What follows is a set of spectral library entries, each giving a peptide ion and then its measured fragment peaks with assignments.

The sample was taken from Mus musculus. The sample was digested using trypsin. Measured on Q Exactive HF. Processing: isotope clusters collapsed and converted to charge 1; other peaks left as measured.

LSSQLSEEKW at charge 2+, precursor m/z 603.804
173.129[100] <a2>
1093.516[97] <y9>
201.124[76] <b2>
791.393[74] <y6>
216.098[74]
678.311[71] <y5>
143.118[69]
217.137[59]
149.024[58]
175.120[56]
961.504[56]
1007.475[49]
288.203[48]
333.192[48] <y2>
182.082[41]
1006.490[40] <y8>
724.364[39]
240.135[39]
956.517[36]
462.236[35] <y3>
338.147[33]
147.113[29]
172.116[29]
169.098[27]
329.182[25] <int(SQL)>
188.071[24]
258.146[24]
635.352[23]
837.449[23]
687.342[21]
625.294[19]
171.113[16]
203.118[15]
205.098[15] <y1>
270.146[15] <b3-H2O>
451.231[15] <y7-H2O++>
928.420[15]
908.484[14]
303.131[14] <int(SSQ)>
251.151[13]
215.140[13]
460.218[13]
223.156[12]
157.134[12]
459.208[12] <int(LSEE)>
187.145[11]
983.489[11]
171.077[10]
564.313[10]
979.527[10]
183.113[9] <b2-H2O>
346.127[9] <int(SEE)>
504.278[8]
591.280[8] <y4>
311.171[8] <int(SQL-H2O)>
673.367[8]
486.250[8]
245.132[8]
759.440[8]
282.181[8]
1076.507[8]
885.501[8]
217.082[8]
185.093[8]
ID confidence: 0.99

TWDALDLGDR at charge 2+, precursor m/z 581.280
874.427[100] <y8>
260.139[43] <a2>
759.399[31] <y7>
972.479[29]
288.134[27] <b2>
460.252[21] <y4>
175.119[21] <y1>
711.368[21]
199.181[16]
187.087[15]
615.356[14]
227.175[14]
200.140[13]
575.277[12] <y5>
614.351[11]
688.363[10] <y6>
858.433[10]
516.294[8]
665.324[8]
546.340[7]
262.119[7]
403.161[7] <b3>
347.168[6] <y3>
147.113[5]
215.139[4]
201.123[4]
918.538[4]
193.097[4]
228.135[4]
197.128[4]
315.166[4]
727.436[4]
189.123[3]
666.384[3]
221.092[3]
143.118[3] <int(LG-CO)>
149.023[3]
575.565[3]
183.113[3]
171.113[3] <int(LG)>
182.340[3]
523.806[3]
157.134[2] <int(AL-CO)>
1104.587[2]
776.412[2]
916.755[2]
185.129[2] <int(AL)>
721.587[2]
621.225[2]
159.092[2] <W immonium>
562.855[2]
273.119[2] <y2-NH3>
338.694[2]
302.113[2] <int(WD)>
398.971[2]
169.133[2]
686.005[2]
658.306[2]
380.656[2]
187.071[2] <int(DA)>
369.123[2]
235.108[2]
305.958[2]
270.124[2] <b2-H2O>
ID confidence: 0.99